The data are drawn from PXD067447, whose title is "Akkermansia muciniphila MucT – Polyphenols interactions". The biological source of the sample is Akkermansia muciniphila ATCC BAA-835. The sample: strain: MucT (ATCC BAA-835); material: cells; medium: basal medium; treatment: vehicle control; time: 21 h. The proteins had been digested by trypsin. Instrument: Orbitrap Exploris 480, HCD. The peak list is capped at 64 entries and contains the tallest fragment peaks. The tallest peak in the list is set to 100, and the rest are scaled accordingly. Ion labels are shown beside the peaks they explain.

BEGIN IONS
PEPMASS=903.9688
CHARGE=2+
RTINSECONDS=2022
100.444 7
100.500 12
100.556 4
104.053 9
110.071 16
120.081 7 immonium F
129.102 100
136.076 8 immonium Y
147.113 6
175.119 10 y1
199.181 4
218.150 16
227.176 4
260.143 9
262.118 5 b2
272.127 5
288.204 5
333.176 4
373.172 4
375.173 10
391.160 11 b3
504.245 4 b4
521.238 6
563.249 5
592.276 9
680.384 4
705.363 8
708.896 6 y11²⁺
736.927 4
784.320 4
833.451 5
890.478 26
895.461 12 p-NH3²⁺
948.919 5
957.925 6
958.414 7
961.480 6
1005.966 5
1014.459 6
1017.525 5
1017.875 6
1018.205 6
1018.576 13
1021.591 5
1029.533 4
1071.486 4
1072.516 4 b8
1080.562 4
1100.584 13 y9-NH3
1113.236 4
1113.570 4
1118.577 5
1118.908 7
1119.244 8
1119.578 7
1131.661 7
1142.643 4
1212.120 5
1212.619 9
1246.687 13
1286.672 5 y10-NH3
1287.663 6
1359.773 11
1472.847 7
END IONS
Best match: FNEIWPRELGYINR - 0.90
PTMs: none
Formula: C84H123N23O22
Cleavages seen: 5 of 13
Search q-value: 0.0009
Protein match: DNA-directed RNA polymerase subunit beta' (rpoC, B2UQY1)
Neutral mass: 1805.923 Da
Order taken from the database: F1-N2, W5-E8, L9-N13